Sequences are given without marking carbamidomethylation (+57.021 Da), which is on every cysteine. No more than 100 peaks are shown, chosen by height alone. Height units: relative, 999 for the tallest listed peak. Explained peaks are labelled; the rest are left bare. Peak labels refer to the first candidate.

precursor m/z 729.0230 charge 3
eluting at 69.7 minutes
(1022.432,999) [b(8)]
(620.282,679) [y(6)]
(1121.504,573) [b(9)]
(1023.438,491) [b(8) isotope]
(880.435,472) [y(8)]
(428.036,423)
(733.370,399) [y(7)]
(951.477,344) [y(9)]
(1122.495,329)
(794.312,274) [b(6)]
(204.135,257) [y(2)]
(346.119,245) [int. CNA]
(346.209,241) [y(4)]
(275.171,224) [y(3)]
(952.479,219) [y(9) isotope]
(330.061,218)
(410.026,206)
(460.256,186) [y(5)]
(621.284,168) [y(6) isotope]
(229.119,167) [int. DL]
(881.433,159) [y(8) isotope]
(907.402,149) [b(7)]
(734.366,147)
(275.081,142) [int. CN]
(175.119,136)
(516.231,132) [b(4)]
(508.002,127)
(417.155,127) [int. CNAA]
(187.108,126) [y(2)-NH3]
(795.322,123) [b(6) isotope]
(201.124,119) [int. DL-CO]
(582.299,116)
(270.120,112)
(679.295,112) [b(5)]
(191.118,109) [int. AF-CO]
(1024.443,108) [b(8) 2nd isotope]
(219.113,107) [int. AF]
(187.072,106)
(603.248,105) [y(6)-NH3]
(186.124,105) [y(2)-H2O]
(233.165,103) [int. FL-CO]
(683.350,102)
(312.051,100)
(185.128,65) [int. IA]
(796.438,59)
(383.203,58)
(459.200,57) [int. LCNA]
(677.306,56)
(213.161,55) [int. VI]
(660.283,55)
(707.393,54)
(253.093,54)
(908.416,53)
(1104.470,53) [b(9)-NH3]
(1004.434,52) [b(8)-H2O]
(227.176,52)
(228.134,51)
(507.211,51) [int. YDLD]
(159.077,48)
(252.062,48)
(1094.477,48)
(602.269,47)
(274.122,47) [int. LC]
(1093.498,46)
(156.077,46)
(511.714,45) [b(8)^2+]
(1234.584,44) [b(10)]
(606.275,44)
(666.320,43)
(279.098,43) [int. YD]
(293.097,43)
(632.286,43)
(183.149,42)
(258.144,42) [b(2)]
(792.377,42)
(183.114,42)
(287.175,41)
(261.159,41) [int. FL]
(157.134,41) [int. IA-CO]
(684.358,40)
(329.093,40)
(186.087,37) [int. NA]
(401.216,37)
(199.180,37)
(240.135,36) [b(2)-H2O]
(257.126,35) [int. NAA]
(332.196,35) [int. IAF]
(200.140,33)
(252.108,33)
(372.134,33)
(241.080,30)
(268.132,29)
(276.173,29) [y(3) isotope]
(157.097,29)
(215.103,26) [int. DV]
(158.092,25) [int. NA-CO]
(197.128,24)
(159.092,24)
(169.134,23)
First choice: KEEEYDLDVIAFLCNAAGK, 99%
Modifications: only the fixed ones; Formula: C96H149N23O33S; Monoisotopic mass: 2184.0409 Da; Mass error: +2.9 ppm; Share of listed intensity explained: 70%; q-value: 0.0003

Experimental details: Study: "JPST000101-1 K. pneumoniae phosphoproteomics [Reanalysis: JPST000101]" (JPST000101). The sample under study is from Klebsiella pneumoniae. Phosphoproteomics of bacteria using a phosphopeptide enrichment protocol designed to identify over 1000 phosphopeptides from a single bacterial sample, used to define serine/threonine phosphorylation motifs. Recorded for this sample: extract: phosphopeptide enrichment. The protease used was trypsin. Spectra were acquired on TripleTOF 5600.